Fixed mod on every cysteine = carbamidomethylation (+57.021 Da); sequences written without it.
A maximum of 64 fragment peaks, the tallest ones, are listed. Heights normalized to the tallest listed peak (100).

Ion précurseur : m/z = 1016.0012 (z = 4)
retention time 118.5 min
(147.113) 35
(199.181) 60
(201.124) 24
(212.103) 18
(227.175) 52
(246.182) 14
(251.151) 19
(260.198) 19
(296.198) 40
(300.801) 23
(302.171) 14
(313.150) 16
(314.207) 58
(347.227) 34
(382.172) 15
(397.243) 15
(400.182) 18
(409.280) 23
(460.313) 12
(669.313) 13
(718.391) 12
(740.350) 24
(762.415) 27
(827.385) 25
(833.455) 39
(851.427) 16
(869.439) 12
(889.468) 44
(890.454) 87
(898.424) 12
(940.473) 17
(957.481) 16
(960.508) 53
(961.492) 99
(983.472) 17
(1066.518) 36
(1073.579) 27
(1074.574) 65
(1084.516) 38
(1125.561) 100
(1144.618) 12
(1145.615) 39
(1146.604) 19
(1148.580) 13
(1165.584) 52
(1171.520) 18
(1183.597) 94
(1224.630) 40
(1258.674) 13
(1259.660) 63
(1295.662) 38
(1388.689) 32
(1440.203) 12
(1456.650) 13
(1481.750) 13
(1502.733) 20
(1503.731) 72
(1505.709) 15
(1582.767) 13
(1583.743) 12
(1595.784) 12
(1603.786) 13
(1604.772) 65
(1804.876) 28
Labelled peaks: 147.113 -> y(1), 260.198 -> y(2), 762.415 -> y(6), 833.455 -> y(7), 1125.561 -> y(9), 1224.630 -> y(10), 1295.662 -> y(11), 251.151 -> b(2), 869.439 -> b(8), 983.472 -> b(9), 1084.516 -> b(10), 1183.597 -> b(11), 1582.767 -> b(15), 1804.876 -> y(16)-H2O, 851.427 -> b(8)-H2O, 1066.518 -> b(10)-H2O, 1165.584 -> b(11)-H2O, 313.150 -> int. PNT, 400.182 -> int. PNTS
First choice: IHISETSTNTVPNTSPTAASASADLNGQAVYEACQTILK
P(correct): 0.90
PTMs: only the fixed ones; Elemental formula: C171H278N48O64S; Theoretical neutral mass: 4059.9695 Da; Error: +1.5 ppm; Bond coverage: 13 of 38; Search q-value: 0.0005; Protein's organism: Rattus norvegicus
Likely also present: LISLTDENALAGNEELTVK [z=2] - 227.175 -> b(2), 246.182 -> y(2), 314.207 -> b(3), 347.227 -> y(3), 460.313 -> y(4), 889.468 -> y(8), 1073.579 -> y(10), 1144.618 -> y(11), 1502.733 -> y(14), 1603.786 -> y(15)

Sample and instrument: Species: Rattus norvegicus. Conditions of this sample: strain: Sprague-Dawley; material: liver; treatment: disulfiram; dose: 100 mg/kg body weight; medium: standard diet; time: 12 weeks. The digest was prepared with trypsin. MS/MS on Q Exactive, fragmentation by HCD.